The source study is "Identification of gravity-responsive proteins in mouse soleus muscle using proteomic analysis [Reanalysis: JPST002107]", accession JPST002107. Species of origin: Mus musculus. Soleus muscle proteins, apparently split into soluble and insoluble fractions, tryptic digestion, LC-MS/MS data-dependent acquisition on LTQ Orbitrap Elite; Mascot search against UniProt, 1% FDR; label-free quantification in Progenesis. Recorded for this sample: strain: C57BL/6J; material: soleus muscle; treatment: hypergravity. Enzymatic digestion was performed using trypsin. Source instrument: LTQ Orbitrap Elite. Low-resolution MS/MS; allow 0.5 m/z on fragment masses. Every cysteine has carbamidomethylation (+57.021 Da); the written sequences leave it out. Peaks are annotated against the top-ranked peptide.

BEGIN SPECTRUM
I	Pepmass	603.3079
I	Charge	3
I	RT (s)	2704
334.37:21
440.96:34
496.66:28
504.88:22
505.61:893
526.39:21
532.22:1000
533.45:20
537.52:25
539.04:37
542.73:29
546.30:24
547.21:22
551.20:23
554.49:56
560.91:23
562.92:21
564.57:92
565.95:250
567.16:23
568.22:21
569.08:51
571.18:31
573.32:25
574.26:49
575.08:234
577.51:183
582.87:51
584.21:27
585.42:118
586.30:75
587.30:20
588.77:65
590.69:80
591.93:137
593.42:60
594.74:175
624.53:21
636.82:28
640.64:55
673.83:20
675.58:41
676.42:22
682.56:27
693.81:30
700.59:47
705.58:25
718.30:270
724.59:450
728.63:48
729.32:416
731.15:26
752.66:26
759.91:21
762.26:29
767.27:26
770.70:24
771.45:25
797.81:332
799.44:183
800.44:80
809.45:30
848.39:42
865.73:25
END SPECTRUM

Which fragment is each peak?
505.61 y8 2+, 532.22 y13 3+, 565.95 y14 3+, 724.59 y6, 729.32 y12 2+, 797.81 y13 2+, 799.44 b7, 800.44 b7 isotope

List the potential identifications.
ITHGQFDERYVLSSR
Reliability: confident
Other contenders: none close